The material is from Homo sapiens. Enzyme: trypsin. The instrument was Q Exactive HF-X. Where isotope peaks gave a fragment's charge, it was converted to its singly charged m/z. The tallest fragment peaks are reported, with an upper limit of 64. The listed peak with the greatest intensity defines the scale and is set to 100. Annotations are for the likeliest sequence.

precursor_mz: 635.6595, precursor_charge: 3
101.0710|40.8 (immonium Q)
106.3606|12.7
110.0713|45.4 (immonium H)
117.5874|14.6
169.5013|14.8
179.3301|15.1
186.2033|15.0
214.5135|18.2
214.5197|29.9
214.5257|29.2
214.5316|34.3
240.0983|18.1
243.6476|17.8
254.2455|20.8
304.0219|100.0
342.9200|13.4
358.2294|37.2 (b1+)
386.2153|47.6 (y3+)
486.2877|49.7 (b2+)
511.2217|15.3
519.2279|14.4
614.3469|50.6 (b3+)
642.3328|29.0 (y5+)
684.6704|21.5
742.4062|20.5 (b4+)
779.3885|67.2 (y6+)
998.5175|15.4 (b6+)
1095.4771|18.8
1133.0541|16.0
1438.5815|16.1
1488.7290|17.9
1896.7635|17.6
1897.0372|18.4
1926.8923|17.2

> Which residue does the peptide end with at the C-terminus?
Residue: arginine (R).

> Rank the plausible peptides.
(+229.16)-QQQQQQQHQQPNR (prob. 0.99)

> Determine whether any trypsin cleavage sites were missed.
It has none.